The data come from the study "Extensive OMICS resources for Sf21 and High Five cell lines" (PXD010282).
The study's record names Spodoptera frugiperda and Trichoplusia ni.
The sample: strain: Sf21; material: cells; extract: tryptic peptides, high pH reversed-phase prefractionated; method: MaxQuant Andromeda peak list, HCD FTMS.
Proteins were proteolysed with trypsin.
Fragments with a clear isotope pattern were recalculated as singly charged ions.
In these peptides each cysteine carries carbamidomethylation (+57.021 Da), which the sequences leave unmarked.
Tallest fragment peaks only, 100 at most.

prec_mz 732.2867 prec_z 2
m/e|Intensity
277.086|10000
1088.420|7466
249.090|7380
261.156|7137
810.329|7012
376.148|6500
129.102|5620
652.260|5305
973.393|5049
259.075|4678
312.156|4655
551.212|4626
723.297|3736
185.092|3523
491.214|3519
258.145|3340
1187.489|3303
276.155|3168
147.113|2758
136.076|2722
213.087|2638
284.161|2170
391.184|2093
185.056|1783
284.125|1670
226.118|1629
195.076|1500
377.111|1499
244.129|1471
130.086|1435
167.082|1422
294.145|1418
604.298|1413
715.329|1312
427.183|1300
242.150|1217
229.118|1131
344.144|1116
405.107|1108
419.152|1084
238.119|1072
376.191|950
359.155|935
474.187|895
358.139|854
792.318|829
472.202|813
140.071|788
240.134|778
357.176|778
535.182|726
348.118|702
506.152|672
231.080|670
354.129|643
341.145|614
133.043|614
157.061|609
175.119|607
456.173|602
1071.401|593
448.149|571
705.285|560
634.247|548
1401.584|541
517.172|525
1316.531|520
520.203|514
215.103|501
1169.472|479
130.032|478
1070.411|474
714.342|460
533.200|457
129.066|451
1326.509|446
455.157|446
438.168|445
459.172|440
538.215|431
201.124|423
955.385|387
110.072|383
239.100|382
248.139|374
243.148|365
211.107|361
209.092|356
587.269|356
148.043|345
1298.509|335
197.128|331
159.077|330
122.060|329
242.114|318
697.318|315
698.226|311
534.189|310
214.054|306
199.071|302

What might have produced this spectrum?
1) M(+15.99)EVDYSATCDEK (secure)

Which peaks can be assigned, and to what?
y_1-H2O = 129.102, y_1-NH3 = 130.086, imm. C(cam) = 133.043, imm. Y = 136.076, y_1 = 147.113, int SA = 159.077, int EV-CO = 201.124, int EV-H2O = 211.107, b_2-CH4SO = 213.087, int VD = 215.103, int EV = 229.118, a_2 = 249.090, y_2-H2O = 258.145, b_2-H2O = 259.075, y_2 = 276.155, b_2 = 277.086, b_3-CH4SO = 312.156, int EVD = 344.144, b_3-H2O = 358.139, int TCD = 377.111, y_3 = 391.184, int CDE = 405.107, b_4-CH4SO = 427.183, int ATCD = 448.149, int TCDE = 506.152, y_4-H2O = 533.200, y_4-NH3 = 534.189, y_4 = 551.212, y_5-H2O = 634.247, y_5 = 652.260, y_6-H2O = 705.285, y_6 = 723.297, y_7-H2O = 792.318, y_7 = 810.329, y_8-H2O = 955.385, y_8 = 973.393, y_9-H2O = 1070.411, y_9-NH3 = 1071.401, y_9 = 1088.420, y_10-H2O = 1169.472, y_10 = 1187.489, y_11-H2O = 1298.509, y_11 = 1316.531

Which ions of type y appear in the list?
y1, y2, y3, y4, y5, y6, y7, y8, y9, y10 and y11.

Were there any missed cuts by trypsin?
Missed cleavages: none.

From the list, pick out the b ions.
b2.

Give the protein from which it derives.
26S proteasome non-ATPase regulatory subunit 12 (LOC118264598, A0A2H1WLC9, Spodoptera frugiperda), residues 19 to 30.